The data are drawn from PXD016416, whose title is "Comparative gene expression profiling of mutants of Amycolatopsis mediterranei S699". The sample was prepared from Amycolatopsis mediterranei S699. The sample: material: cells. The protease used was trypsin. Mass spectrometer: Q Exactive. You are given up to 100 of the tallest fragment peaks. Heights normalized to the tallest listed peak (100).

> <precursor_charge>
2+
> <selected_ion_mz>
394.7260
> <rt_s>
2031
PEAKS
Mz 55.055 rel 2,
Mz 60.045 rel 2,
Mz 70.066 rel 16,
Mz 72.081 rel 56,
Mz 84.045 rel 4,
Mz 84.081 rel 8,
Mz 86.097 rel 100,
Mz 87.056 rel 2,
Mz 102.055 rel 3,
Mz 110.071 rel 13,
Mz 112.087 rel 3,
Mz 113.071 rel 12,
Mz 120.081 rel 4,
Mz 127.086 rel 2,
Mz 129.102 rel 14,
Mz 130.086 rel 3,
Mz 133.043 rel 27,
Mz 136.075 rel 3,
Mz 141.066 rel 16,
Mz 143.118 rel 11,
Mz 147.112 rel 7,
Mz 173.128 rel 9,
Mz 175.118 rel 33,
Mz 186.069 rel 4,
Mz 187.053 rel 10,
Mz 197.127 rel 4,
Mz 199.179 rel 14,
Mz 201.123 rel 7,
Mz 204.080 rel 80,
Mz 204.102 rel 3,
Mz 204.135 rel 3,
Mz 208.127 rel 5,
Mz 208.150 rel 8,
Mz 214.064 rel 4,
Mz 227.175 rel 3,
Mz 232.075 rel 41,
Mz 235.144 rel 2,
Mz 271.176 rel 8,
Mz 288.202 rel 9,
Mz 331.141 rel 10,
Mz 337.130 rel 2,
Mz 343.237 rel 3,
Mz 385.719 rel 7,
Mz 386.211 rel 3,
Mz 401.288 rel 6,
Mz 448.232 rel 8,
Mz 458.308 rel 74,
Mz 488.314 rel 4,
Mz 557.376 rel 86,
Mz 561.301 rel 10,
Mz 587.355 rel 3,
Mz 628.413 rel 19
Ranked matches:
#1 C[Carbamidomethyl]AVGLLR (high)
Modified residues: carbamidomethylation on C1
Matched intensity: 74%
Cleavages seen: 6 of 6
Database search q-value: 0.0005
Species: Amycolatopsis mediterranei
Neutral mass: 787.437 Da
Residues whose order the peaks leave open: none
Ions assigned: 72.081: imm V; 86.097: imm L/I; 112.087: imm R-NH3; 133.043: a1; 175.118: y1; 199.179: int LL-CO; 204.080: a2; 214.064: b2-H2O; 227.175: int LL; 232.075: b2; 271.176: y2-NH3; 288.202: y2; 331.141: b3; 385.719: parent-H2O 2+; 386.211: parent-NH3 2+; 401.288: y3; 458.308: y4; 557.376: y5; 628.413: y6